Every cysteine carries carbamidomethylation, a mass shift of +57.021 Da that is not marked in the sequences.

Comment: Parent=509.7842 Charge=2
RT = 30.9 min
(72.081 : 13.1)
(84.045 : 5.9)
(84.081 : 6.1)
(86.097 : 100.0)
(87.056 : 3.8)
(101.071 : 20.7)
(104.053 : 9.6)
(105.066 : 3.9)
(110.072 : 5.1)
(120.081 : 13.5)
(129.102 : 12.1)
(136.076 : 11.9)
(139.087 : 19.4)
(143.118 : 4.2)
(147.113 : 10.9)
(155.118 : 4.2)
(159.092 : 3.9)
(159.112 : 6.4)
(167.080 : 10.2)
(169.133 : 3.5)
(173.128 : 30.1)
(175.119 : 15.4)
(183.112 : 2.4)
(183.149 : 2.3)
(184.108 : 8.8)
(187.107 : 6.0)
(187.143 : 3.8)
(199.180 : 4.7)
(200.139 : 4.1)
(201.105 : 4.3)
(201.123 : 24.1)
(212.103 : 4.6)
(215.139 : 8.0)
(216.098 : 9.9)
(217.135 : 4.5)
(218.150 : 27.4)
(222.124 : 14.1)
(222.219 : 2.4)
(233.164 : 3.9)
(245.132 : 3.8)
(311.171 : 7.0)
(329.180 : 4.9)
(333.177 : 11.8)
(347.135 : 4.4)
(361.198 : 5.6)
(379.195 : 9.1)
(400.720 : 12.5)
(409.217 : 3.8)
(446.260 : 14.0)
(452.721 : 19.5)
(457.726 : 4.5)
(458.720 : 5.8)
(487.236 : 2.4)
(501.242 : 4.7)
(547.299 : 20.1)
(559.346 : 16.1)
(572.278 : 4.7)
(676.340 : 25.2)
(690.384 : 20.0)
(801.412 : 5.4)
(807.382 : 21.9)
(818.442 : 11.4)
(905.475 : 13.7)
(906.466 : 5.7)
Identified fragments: 147.11 y1 +K; 218.15 y2 +A; 333.18 y3 +D; 446.26 y4 +L; 559.35 y5 +I; 690.38 y6 +M; 818.44 y7 +Q; 905.48 y8 +S; 201.12 b2 +LS; 329.18 b3 +Q; 801.41 b7; 129.10 y1-H2O; 200.14 y2-H2O; 400.72 y7-H2O²⁺; 183.11 b2-H2O; 311.17 b3-H2O; 173.13 a2; 216.10 SQ internal; 217.14 MI-CO internal; 245.13 MI internal; 347.14 SQM internal; 84.05 Q-NH3 immonium; 84.08 K-NH3 immonium; 86.10 L/I immonium; 101.07 Q immonium; 104.05 M immonium
Putative peptide: LSQMILDAK
Certainty: near certain, 99%
Mods: none; Elemental formula: C44H79N11O14S; Calculated monoisotopic mass: 1017.5529 Da; Matched intensity: 56%; Taxon: Psylliodes chrysocephalus; Neutral mass: 1017.554 Da; Residues whose order the peaks leave open: none

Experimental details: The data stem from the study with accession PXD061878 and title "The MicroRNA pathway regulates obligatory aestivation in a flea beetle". Species: Psylliodes chrysocephalus. Experimental condition: material: whole body, adult females (pool of 4). Protease: trypsin. The mass spectrometer used was Q Exactive, with HCD as the fragmentation method.